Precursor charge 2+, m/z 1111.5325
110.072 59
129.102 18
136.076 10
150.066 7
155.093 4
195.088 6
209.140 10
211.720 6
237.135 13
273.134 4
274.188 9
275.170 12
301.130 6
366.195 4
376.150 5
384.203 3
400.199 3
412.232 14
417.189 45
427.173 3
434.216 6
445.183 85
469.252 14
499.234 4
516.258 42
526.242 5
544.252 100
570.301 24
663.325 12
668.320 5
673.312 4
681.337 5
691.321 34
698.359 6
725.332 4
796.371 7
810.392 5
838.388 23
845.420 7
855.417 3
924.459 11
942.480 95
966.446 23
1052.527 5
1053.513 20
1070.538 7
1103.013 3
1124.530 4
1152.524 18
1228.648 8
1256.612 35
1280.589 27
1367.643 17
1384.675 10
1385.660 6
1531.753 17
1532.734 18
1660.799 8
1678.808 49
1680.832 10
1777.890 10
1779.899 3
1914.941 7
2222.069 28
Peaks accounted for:
* 110.07 = imm. H
* 129.10 = y1-H2O
* 136.08 = imm. Y
* 195.09 = GH internal
* 209.14 = HV-CO internal
* 237.14 = HV internal
* 273.13 = YH-CO internal
* 275.17 = y3
* 301.13 = YH internal
* 384.20 = HVF internal
* 400.20 = YHV internal
* 412.23 = y4
* 417.19 = a4
* 427.17 = b4-H2O
* 445.18 = b4
* 469.25 = y5
* 516.26 = a5
* 526.24 = b5-H2O
* 544.25 = b5
* 570.30 = y6
* 663.33 = a6
* 668.32 = PFQTGH internal
* 673.31 = b6-H2O
* 681.34 = y7-NH3
* 691.32 = b6
* 698.36 = y7
* 810.39 = a7
* 838.39 = b7
* 845.42 = y8
* 924.46 = y9-H2O
* 942.48 = y9
* 966.45 = b8
* 1052.53 = y10-H2O
* 1053.51 = y10-NH3
* 1070.54 = y10
* 1103.01 = parent-NH3²⁺
* 1124.53 = a9
* 1152.52 = b9
* 1256.61 = y11
* 1280.59 = b10
* 1367.64 = y12-NH3
* 1384.68 = y12
* 1531.75 = y13
* 1660.80 = y14-H2O
* 1678.81 = y14
* 1777.89 = y15
* 1914.94 = y16
* 2222.07 = parent
Call: GSYHVFFQWQPFQTGHGAK
P(correct): 99%
Other contenders: n/a
Modified residues: none
Elemental formula: C106H140N28O26
Theoretical neutral mass: 2221.0494 Da
Precursor error: +0.5 ppm
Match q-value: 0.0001
Protein match: Sucrose-6-phosphate hydrolase (sacA, P07819)
Residues: 52-70
Measured neutral mass: 2221.050 Da

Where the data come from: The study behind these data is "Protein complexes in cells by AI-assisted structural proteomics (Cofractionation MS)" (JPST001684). Sampled organism(s): Bacillus subtilis subsp. subtilis str. 168. Proteolytic enzyme: trypsin. Data were collected on Q Exactive.